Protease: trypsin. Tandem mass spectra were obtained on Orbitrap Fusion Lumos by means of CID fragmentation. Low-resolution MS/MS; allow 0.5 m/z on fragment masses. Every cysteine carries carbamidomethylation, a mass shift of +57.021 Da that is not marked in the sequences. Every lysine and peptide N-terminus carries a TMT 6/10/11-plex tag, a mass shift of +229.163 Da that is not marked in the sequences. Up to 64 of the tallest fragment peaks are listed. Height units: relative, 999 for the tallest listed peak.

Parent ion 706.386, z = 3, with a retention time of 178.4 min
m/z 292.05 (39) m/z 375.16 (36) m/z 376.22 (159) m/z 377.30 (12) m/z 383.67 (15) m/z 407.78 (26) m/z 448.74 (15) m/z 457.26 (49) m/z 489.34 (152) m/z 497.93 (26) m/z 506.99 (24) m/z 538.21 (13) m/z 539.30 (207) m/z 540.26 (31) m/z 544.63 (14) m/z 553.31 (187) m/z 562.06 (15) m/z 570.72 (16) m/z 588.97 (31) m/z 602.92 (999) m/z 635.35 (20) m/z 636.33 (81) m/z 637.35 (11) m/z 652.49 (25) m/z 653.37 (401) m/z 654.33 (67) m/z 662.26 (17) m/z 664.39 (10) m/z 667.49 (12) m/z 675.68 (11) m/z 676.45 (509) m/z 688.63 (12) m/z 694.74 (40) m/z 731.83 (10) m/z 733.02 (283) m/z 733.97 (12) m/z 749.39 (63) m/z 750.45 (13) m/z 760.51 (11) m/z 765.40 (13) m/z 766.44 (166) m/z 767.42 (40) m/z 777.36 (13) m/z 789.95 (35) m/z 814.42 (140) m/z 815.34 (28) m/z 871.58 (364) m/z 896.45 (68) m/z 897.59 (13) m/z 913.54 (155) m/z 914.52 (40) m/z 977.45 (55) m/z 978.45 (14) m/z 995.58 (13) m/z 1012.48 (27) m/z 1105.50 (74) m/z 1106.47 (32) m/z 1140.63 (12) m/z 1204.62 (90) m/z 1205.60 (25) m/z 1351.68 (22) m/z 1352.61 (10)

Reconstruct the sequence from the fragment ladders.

With m/z 706.386 and charge 3+, the precursor has a neutral mass of 2116.136 Da.

In the y series, reading runs from the C-terminus and begins at water plus a proton (19.018):
y1 376.22: +357.20 = K(+229.16)
y2 539.30: +163.08 = Y
y3 653.37: +114.07 = N
y4 766.44: +113.07 = L/I
y5 913.54: +147.10 = F
y6 1012.48: +98.94 = V
y7 1140.63: +128.15 = Q
From the last y ion up to MH+: 976.51 = residues not identified by this step

Take a proton (1.007) as the start and read the b series from the N-terminus:
b(n) 814.42: +813.41 = residues not identified by this step
b(n) 977.45: +163.03 = Y
b(n) 1105.50: +128.05 = Q
b(n) 1204.62: +99.12 = V
b(n) 1351.68: +147.06 = F

Together the steps give <gap 813.41>YQVFLNYK, with each open stretch written as its mass. L is written for L/I.

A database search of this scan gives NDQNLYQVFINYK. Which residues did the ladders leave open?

- (+229.16)-NDQNL: calculated 813.418, observed 813.41
Its calculated mass is 2116.136 Da, and the precursor gives 2116.136.

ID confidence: confident
Fragment annotation:
* 376.22 = y1
* 539.30 = y2
* 653.37 = y3
* 766.44 = y4
* 913.54 = y5
* 457.26 = y5^2
* 1012.48 = y6
* 506.99 = y6^2
* 1140.63 = y7
* 652.49 = y8^2
* 814.42 = b5
* 977.45 = b6
* 489.34 = b6^2
* 1105.50 = b7
* 553.31 = b7^2
* 1204.62 = b8
* 602.92 = b8^2
* 1351.68 = b9
* 676.45 = b9^2
* 733.02 = b10^2
* 789.95 = b11^2
* 871.58 = b12^2
* 635.35 = y3-18
* 636.33 = y3-17
* 749.39 = y4-17
* 896.45 = y5-17
* 377.30 = y1 M+1
* 540.26 = y2 M+1
* 637.35 = y3-17 M+1
* 654.33 = y3 M+1
* 750.45 = y4-17 M+1
* 767.42 = y4 M+1
* 815.34 = b5 M+1
* 897.59 = y5-17 M+1
* 914.52 = y5 M+1
* 978.45 = b6 M+1
* 1106.47 = b7 M+1
* 1205.60 = b8 M+1
* 1352.61 = b9 M+1